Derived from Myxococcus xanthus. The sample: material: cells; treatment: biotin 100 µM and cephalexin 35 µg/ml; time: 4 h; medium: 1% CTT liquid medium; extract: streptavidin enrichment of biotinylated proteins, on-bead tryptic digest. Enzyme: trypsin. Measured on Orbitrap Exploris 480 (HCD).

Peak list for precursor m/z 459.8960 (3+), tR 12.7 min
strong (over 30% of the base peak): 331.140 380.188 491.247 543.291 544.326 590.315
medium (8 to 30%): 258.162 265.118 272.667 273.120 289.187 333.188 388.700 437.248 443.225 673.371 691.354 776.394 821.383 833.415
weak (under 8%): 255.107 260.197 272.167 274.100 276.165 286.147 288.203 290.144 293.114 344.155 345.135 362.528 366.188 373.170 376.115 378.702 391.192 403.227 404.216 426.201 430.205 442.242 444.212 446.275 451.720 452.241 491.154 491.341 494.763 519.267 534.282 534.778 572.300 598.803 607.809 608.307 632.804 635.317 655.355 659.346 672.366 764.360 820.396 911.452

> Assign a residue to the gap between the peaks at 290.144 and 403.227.
Delta = 113.083; match: leucine or isoleucine (L/I) (residue mass 113.084).

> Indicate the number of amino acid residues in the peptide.
Residues: 11.

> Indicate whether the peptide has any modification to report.
No modification to report.

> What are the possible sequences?
YEPDRQSVLDR (99%)

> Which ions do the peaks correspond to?
265.118 is a2, 273.120 is y2-NH3, 290.144 is y2, 293.114 is b2, 362.528 is y9+++, 403.227 is y3, 437.248 is y7++, 494.763 is y8++, 534.282 is y9-H2O++, 534.778 is y9-NH3++, 543.291 is y9++, 572.300 is y5-NH3, 598.803 is y10-H2O++, 607.809 is y10++, 608.307 is y10++ isotope
Probably co-isolated: SGWVSDAAK (2+, m/z 460.73): 289.187 is y3, 331.140 is b3, 404.216 is y4, 430.205 is b4, 491.247 is y5, 590.315 is y6, 776.394 is y7, 833.415 is y8